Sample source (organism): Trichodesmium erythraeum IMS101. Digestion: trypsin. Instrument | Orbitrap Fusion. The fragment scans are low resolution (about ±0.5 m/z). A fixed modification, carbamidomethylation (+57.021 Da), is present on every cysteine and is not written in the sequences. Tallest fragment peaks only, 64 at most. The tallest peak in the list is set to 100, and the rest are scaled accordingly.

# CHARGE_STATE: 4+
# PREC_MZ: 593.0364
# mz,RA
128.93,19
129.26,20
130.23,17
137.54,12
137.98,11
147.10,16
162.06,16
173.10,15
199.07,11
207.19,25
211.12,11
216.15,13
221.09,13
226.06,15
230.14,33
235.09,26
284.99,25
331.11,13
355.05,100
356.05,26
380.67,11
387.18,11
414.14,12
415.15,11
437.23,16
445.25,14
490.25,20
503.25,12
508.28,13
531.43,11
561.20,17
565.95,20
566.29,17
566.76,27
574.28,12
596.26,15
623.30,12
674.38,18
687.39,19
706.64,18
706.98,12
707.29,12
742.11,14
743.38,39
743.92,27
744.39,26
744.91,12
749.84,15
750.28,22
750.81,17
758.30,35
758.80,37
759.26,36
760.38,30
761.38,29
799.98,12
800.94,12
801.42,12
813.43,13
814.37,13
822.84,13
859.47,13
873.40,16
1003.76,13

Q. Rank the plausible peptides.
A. FSQDFTKPCEQQIHDLFTK
Est. probability: 0.99

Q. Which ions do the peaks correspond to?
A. 147.10 y1, 508.28 y4, 623.30 y5, 873.40 y7, 758.80 y12^2, 235.09 b2, 230.14 y2-H2O, 743.38 y6-NH3, 207.19 a2

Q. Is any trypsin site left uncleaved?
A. No missed cleavages.

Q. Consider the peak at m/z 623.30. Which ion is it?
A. The signal at m/z 623.30 corresponds to y5, namely the last 5 residues (DLFTK), charge 1+.

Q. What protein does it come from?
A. Gas vesicle synthesis GvpLGvpF (Tery_2339, Q112L5), residues 106 to 124.